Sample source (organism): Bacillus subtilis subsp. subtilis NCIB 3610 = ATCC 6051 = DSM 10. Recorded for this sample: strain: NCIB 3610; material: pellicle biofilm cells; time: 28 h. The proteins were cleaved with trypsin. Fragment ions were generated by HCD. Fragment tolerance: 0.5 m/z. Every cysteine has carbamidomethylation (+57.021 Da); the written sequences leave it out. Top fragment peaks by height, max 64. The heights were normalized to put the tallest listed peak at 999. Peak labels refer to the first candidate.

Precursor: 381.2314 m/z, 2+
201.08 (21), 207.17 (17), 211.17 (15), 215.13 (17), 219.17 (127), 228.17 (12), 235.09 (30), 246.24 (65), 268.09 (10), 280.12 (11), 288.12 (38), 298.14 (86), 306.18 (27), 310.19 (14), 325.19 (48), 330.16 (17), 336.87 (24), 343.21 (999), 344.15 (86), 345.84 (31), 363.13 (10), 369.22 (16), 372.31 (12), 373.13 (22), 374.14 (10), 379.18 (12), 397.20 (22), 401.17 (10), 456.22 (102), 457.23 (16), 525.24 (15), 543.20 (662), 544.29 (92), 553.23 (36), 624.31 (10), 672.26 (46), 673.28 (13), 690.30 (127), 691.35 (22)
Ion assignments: 201.08 b2-18, 219.17 b2, 246.24 y2, 288.12 b3-18, 306.18 b3, 325.19 y3-18, 343.21 y3, 345.84 y6^2, 456.22 y4, 457.23 y4 M+1, 543.20 y5, 544.29 y5 M+1, 672.26 y6-18, 673.28 y6-18 M+1, 690.30 y6, 691.35 y6 M+1
Assignment: AFSLPVK
Conf.: very high
PTMs: none; Calculated monoisotopic mass: 760.4483 Da; Precursor mass error: -0.1 ppm; Bond coverage: 5 of 6; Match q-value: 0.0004; Protein: D-alanyl-D-alanine carboxypeptidase DacA (dacA, P08750); Residues: 345-351; Taxon: Bacillus subtilis; Observed mass: 760.448 Da; Residues the ladder does not order: V6-K7